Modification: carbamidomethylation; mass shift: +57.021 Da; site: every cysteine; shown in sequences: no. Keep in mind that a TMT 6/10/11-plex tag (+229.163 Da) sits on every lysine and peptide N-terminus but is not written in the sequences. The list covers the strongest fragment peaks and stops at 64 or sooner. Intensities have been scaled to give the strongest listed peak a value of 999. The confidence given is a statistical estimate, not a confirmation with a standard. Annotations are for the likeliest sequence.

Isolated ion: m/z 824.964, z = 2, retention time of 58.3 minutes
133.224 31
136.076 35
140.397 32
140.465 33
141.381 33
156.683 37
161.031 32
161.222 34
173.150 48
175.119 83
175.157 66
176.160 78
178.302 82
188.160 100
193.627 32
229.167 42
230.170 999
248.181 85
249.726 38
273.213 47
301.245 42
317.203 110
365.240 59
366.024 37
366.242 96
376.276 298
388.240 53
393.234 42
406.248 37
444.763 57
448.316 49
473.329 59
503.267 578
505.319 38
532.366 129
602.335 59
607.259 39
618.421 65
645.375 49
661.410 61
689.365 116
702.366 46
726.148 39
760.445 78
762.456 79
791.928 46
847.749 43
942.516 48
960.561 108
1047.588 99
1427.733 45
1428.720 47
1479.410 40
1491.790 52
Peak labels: y1 at 376.276, y3 at 532.366, y4 at 661.410, y5 at 762.456, y7 at 960.561, y8 at 1047.588, b1 at 317.203, b2 at 388.240, b3 at 503.267, b4 at 602.335, b5 at 689.365, whole tag at 230.170
Rank 1: SADVSPTTEGVK - very high
Chemical formula: C65[13C]8H123N15[15N]2O25; Monoisotopic mass: 1647.9085 Da; Share of listed intensity explained: 56%; Bond coverage: 9 of 11; Order not shown by the fragments: P6-T7, G10-V11

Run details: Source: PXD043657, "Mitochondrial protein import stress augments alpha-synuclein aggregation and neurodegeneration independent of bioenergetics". The sample was taken from Mus musculus. Conditions of this sample: material: spinal cord, Triton X-100 insoluble fraction; extract: 0.5% Triton X-100 insoluble fraction. Protease used: trypsin. Mass spectrometer used: Orbitrap Fusion Lumos.